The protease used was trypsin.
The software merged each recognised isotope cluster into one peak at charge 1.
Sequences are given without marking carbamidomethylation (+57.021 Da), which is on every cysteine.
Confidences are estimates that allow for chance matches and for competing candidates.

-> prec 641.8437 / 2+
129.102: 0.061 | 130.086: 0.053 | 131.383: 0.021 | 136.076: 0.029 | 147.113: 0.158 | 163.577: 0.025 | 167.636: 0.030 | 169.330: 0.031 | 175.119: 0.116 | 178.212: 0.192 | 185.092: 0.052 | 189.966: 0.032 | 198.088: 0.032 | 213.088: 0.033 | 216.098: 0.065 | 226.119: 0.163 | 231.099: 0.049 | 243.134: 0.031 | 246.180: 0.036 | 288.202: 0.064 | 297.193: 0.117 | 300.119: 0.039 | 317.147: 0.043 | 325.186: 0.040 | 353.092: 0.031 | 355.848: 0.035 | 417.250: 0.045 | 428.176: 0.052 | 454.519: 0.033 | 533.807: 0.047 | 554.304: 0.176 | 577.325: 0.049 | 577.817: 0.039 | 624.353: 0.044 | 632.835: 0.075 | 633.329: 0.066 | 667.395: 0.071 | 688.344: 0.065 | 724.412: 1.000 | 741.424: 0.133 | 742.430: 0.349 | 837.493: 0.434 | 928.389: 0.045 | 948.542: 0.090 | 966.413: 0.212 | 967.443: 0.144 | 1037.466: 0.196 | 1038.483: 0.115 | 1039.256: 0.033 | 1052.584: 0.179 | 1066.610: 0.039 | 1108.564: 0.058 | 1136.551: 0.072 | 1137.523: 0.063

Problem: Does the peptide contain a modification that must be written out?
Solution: No, there is none to report.

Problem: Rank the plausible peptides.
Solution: ETSQLGLHELR
P(correct): 99%
Lower-ranked matches: none

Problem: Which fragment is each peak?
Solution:
175.119: y1
288.202: y2
417.250: y3
554.304: y4
667.395: y5
724.412: y6
837.493: y7
1052.584: y9
577.325: y10^2
231.099: b2
1108.564: b10
325.186: y5-H2O^2
948.542: y8-NH3
213.088: b2-H2O
300.119: b3-H2O
428.176: b4-H2O
632.835: precursor-H2O^2
633.329: precursor-NH3^2
198.088: internal-SQ-H2O
216.098: internal-SQ
243.134: internal-EL
317.147: internal-TSQ

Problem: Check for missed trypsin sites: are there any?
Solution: No site was missed.